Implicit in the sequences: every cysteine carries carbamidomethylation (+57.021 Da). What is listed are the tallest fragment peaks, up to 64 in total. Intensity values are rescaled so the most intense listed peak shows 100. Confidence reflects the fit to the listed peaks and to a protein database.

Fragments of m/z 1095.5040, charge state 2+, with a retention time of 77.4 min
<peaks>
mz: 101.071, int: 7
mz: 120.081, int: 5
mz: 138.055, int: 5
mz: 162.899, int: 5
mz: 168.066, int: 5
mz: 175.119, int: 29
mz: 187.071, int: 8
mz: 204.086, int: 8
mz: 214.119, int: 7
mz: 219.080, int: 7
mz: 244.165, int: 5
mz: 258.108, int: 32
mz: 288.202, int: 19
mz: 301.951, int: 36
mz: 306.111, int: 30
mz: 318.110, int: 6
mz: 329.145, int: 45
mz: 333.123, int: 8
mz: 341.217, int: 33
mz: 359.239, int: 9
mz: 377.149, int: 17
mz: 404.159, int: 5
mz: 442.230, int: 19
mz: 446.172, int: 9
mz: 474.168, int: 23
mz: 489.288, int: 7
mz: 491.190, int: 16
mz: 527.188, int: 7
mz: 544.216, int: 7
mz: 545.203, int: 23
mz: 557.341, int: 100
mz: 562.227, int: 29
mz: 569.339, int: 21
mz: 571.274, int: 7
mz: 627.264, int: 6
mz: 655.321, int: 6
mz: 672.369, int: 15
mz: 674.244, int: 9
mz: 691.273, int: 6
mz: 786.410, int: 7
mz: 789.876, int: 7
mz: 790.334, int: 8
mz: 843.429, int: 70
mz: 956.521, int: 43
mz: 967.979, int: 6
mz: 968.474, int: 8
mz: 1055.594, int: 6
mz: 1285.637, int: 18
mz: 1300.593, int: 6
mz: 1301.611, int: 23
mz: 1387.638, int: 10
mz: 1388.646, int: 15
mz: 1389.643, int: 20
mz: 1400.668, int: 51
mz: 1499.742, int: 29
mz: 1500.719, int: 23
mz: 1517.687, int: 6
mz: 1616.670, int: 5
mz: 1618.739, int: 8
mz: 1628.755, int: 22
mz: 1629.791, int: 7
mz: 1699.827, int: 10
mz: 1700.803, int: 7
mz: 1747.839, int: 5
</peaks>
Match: SAM[Oxidation]ANAEVDDDVLGNDPTALR (confidence 99%)
Mods: oxidation on M3; Formula: C88H144N26O37S; Calculated mass: 2188.9906 Da; Precursor mass error: +1.3 ppm; Precursor neutral mass: 2188.993 Da; Order taken from the database: S1-M3, P17-T18
Matched peaks: y1 at 175.119 | internal AM[Oxidation] at 219.080 | y2 at 288.202 | b3 at 306.111 | internal M[Oxidation]AN at 333.123 | y3 at 359.239 | b4 at 377.149 | internal AM[Oxidation]AN at 404.159 | b5-NH3 at 474.168 | b5 at 491.190 | b6-H2O at 544.216 | b6-NH3 at 545.203 | y5 at 557.341 | b6 at 562.227 | y6 at 672.369 | b7-NH3 at 674.244 | b7 at 691.273 | y7 at 786.410 | b8 at 790.334 | y8 at 843.429 | y9 at 956.521 | y10 at 1055.594 | y12 at 1285.637 | y13 at 1400.668 | y14 at 1499.742 | y15 at 1628.755 | y16 at 1699.827

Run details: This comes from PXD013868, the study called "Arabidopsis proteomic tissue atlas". The sample is from Arabidopsis thaliana. Conditions of this sample: strain: Columbia-0; genotype: wild type. Digestion was done with trypsin. Which instrument and fragmentation? Q Exactive HF and HCD.